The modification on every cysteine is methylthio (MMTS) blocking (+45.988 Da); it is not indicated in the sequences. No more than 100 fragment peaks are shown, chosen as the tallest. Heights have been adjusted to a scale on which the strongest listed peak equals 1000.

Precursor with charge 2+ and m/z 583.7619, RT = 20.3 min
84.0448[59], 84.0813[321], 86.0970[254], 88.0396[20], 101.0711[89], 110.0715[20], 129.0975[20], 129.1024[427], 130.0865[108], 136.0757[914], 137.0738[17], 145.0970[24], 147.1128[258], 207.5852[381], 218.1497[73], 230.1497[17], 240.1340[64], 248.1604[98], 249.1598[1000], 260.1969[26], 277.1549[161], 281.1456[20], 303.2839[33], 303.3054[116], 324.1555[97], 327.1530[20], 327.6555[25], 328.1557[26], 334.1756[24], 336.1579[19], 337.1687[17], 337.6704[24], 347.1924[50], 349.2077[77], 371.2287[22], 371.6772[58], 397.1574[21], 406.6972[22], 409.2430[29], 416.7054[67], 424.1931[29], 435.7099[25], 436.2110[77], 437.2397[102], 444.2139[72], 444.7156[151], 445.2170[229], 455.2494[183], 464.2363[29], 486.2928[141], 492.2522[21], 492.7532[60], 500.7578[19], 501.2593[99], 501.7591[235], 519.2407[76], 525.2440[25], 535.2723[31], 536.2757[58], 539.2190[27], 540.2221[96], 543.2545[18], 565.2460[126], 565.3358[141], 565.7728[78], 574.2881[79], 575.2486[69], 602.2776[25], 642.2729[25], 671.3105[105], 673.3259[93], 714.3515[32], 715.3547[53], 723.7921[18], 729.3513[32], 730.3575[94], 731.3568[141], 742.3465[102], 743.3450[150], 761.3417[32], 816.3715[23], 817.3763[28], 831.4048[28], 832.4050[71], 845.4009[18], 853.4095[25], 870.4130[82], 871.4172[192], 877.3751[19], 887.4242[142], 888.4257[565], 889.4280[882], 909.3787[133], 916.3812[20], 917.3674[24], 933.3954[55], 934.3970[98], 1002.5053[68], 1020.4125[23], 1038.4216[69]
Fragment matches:
  129.10 y(1)-H2O
  84.08 immonium K-NH3
  147.11 y(1)
  909.38 y(8)
  565.25 y(5)
  130.09 y(1)-NH3
  248.16 y(2)
  101.07 immonium Q
  575.25 parent-NH3 2+
  1038.42 y(9)
  240.13 b(2)-H2O
  84.04 immonium E-H2O
  602.28 b(5)
  1020.41 b(9)
  397.16 y(3)
  230.15 a(2)
Interpretation: KESEQPACTK
Match probability: 0.90
Mods: only the fixed ones
Monoisotopic mass: 1165.5107 Da
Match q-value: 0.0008
Protein's organism: Mus musculus
Likely interfering peptide: DSRPSQAAGDNQGDEAK, charge 3, m/z 582.59; its peaks: y(2) 218.15, y(3) 347.19, y(5) 519.24, b(5) 543.25, b(6) 671.31, b(7) 742.35, y(7) 761.34, y(9) 933.40

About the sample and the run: Organism: Mus musculus. Conditions of this sample: strain: TSGFP trophoblast stem cell line; material: trophoblast stem cells; genotype: Tbl1x-3xFlag overexpression; treatment: PD0325901; dose: 3 µM; extract: anti-FLAG co-immunoprecipitation of nuclear extract, on-bead digest; method: Q Exactive HF. Cleaved with trypsin. The spectra were recorded with HCD fragmentation.